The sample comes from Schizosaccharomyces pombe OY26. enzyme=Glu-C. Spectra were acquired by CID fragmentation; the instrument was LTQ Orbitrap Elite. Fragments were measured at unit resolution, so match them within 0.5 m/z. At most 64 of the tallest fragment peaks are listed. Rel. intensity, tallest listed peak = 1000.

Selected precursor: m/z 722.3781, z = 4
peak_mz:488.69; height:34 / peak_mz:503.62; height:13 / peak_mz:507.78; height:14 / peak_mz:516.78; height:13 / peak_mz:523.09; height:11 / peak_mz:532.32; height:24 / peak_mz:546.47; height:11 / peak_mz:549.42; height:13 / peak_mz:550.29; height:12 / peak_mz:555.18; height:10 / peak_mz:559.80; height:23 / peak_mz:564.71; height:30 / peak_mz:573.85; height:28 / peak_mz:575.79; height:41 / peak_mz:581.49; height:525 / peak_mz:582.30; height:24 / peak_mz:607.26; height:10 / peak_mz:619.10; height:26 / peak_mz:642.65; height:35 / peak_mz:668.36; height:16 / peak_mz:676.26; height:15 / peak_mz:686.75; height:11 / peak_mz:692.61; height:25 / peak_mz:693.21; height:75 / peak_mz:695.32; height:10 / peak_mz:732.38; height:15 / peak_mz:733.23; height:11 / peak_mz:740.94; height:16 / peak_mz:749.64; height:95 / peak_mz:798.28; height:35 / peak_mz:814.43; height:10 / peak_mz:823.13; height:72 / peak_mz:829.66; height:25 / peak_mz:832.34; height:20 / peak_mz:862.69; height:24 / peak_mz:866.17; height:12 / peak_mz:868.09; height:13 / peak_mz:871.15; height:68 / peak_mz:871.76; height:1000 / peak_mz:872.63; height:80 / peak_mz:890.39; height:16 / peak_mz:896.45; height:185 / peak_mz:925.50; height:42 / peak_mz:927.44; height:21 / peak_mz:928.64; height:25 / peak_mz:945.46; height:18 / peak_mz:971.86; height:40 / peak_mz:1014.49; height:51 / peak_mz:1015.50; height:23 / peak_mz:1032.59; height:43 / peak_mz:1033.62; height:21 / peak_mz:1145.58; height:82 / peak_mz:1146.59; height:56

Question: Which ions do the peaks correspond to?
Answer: 581.49 = y16+++, 749.64 = y14++, 823.13 = y15++, 871.76 = y16++, 896.45 = y25+++, 925.50 = y8, 1014.49 = b10-H2O, 1032.59 = b10, 1033.62 = b10 M+1, 1145.58 = b11, 1146.59 = b11 M+1

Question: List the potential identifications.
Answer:
- LSSLSKTDISLPFITADATGPKHINME - 99%

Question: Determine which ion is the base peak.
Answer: Peak at m/z 871.76, assigned y16++: the last 16 residues (PFITADATGPKHINME), charge 2+.

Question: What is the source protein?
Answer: Iron-sulfur cluster biogenesis chaperone, mitochondrial (ssc1, P22774), residues 316 to 342.